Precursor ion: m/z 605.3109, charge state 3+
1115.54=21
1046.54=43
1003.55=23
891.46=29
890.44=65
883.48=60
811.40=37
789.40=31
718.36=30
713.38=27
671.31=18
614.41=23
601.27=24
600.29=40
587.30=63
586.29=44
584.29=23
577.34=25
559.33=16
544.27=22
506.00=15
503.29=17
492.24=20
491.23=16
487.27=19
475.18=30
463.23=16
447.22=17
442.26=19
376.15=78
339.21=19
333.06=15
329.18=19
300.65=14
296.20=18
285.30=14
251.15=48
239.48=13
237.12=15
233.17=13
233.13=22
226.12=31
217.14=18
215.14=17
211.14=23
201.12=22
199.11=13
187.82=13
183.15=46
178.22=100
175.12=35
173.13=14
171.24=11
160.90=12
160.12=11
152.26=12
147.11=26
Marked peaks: y1 (147.11); a2 (183.15); b2 (211.14); y3-H2O (329.18); internal-PYD (376.15); y4-H2O (442.26); b5 (586.29); y6 (718.36); y7 (789.40); b7 (811.40); y8 (890.44)
Best hit: PIPYDPQITAEELAEK
Probability: 0.90
Modified residues: none
Formula: C82H128N18O28
Error: -2.0 ppm
Explained intensity: 27%
Bond coverage: 7 of 15
Observed mass: 1812.911 Da

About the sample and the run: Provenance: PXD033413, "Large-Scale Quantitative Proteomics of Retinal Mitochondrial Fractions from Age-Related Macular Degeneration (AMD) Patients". Organism(s): Homo sapiens. Digestion: trypsin. The instrument used was Orbitrap Fusion Lumos.